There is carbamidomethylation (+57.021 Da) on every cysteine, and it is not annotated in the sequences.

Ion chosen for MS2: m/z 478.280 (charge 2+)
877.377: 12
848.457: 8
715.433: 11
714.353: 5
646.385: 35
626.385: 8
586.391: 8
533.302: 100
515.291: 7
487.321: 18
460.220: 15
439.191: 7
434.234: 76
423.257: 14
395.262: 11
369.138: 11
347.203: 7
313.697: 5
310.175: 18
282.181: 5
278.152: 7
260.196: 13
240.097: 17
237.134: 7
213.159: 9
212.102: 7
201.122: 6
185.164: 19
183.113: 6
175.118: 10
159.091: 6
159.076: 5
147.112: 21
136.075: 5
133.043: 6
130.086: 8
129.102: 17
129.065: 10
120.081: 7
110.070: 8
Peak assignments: int(SA) = 159.08; y1 = 175.12; a2 = 183.11; int(VI-28) = 185.16; int(VI) = 213.16; a3 = 282.18; b3 = 310.18; y3 = 347.20; a4 = 395.26; b4 = 423.26; y4 = 434.23; y5-18 = 515.29; y5 = 533.30; y6 = 646.39
Proposed peptide: [-18.0106]-EVVIVSATR
Certainty: more likely than not
Not ruled out: nothing close
Neutral mass: 954.545 Da

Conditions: The sample comes from Homo sapiens. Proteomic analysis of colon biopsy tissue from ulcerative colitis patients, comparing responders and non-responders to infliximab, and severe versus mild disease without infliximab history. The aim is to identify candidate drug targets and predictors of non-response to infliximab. The peptides result from digestion with trypsin. Note that the data were acquired on Orbitrap Exploris 480 with HCD fragmentation.